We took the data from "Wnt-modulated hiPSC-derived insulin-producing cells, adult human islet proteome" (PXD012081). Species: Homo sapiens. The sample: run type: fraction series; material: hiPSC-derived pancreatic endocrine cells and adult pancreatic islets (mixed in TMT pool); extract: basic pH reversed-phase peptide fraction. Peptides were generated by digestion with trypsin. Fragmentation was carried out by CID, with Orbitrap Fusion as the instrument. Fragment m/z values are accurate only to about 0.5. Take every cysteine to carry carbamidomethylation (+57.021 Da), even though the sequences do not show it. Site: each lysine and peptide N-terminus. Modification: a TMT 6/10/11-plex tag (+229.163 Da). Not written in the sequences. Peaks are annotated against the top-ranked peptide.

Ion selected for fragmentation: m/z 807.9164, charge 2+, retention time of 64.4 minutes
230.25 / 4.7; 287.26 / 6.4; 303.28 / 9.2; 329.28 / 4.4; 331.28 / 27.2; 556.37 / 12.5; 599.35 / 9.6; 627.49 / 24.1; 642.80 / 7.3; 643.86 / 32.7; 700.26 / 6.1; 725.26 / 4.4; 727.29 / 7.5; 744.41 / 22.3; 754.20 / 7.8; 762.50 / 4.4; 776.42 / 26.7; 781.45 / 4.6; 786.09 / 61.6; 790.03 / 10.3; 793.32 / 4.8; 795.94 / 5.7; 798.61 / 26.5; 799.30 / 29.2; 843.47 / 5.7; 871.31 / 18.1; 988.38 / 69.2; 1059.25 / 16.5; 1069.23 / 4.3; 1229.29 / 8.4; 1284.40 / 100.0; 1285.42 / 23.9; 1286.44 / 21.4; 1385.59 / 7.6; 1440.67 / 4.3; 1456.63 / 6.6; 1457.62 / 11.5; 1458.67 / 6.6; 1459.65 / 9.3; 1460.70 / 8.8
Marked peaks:
a(1)	303.28
b(1)	331.28
b(3)	556.37
a(4)	599.35
b(4)	627.49
y(11)^2	642.80
y(6)-NH3	727.29
y(6)	744.41
parent-H2O^2	798.61
a(6)	843.47
b(6)	871.31
y(8)	988.38
y(9)	1059.25
b(9)	1229.29
y(11)	1284.40
y(11) isotope	1285.42
b(11)	1440.67
Likeliest peptide: TPQAPFPTCPNR
Estimated confidence: secure, 99%
Other contenders: none found
Modified residues: only the fixed ones | Mass error: -0.3 ppm | Intensity explained: 58% | Backbone bonds with an ion: 6 of 11 | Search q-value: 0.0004 | From protein: Zinc finger and BTB domain-containing protein 21 (ZBTB21, Q9ULJ3) | Observed mass: 1613.818 Da | Order not fixed by the main ion series: P2-Q3, P5-F6, P7-C9, P10-N11